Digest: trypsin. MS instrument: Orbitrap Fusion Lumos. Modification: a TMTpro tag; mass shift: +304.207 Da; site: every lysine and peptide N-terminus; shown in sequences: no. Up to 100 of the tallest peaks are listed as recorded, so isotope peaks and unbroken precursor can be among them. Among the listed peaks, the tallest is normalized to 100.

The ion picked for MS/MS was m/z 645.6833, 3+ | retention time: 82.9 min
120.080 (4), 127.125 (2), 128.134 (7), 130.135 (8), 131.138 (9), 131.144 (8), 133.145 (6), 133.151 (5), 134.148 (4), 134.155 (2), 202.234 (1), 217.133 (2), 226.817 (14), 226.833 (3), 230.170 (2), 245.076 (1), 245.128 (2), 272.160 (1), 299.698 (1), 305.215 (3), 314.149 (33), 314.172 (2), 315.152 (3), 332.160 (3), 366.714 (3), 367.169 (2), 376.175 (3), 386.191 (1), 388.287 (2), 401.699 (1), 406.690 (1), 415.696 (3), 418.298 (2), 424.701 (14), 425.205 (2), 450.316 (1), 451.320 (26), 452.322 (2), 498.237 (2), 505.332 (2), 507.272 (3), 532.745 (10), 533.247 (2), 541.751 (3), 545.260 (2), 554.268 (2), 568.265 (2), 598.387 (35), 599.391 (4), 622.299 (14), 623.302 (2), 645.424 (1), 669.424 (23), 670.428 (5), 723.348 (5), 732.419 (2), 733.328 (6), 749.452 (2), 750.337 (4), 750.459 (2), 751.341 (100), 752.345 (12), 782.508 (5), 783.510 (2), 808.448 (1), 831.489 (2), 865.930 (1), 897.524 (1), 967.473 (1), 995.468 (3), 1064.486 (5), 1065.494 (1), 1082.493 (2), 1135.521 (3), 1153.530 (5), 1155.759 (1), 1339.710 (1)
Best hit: SDDEPFSALAFK 0.99
Elemental formula: C76[13C]14H137N15[15N]4O27
Calculated monoisotopic mass: 1934.0282 Da
Error: -0.1 ppm
Explained intensity: 78%
Observed mass: 1934.028 Da
Residues the ladder does not order: S1-D2, P5-F6
Explained peaks: [(751.341, "b4"), (598.387, "y2"), (314.149, "int(PFS-H2O)"), (451.320, "y1"), (669.424, "y3"), (622.299, "b3"), (752.345, "b4 isotope"), (131.138, "reporter ion"), (131.144, "reporter ion"), (130.135, "reporter ion"), (128.134, "reporter ion"), (133.145, "reporter ion"), (733.328, "b4-H2O"), (1064.486, "b7-H2O"), (1153.530, "b8"), (133.151, "reporter ion"), (782.508, "y4"), (723.348, "a4"), (670.428, "y3 isotope"), (120.080, "immonium F"), (599.391, "y2 isotope"), (134.148, "reporter ion"), (315.152, "int(PFS-H2O) isotope"), (507.272, "b2"), (995.468, "b6"), (305.215, "cleaved tag"), (332.160, "int(PFS)"), (1135.521, "b8-H2O"), (245.128, "int(PF)"), (134.155, "reporter ion"), (217.133, "int(PF-CO)"), (452.322, "y1 isotope"), (127.125, "reporter ion"), (1082.493, "b7"), (623.302, "b3 isotope"), (783.510, "y4 isotope"), (245.076, "int(DE)"), (1065.494, "b7-H2O isotope"), (272.160, "int(SAL)"), (967.473, "a6"), (299.698, "y2^2+")]